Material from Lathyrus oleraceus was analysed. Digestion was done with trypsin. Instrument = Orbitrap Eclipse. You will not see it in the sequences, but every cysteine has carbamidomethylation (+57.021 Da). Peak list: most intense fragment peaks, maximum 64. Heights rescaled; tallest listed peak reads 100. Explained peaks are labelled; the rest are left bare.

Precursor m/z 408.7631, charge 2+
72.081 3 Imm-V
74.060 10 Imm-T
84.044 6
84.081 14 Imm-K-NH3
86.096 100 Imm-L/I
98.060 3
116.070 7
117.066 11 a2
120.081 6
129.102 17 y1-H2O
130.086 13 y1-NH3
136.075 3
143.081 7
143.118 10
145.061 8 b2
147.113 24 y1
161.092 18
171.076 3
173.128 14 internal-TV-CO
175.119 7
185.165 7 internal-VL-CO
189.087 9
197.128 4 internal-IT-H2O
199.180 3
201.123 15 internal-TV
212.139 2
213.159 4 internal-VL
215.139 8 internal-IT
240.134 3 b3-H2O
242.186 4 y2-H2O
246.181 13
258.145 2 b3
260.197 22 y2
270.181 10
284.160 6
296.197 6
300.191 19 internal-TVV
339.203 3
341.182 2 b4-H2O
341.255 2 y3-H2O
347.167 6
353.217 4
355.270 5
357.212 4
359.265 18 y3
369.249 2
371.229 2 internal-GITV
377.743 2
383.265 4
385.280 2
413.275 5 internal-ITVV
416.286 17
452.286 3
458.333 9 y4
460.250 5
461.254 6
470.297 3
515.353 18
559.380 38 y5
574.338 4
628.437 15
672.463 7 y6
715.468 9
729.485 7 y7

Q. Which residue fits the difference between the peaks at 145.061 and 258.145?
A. The gap is 113.084, which matches leucine or isoleucine (L/I), residue mass 113.084.

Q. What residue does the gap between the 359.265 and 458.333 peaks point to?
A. The two peaks differ by 99.068; this matches valine (V), residue mass 99.068.

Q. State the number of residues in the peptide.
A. It contains 8 residues.

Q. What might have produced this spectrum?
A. SGITVVLK
How sure: good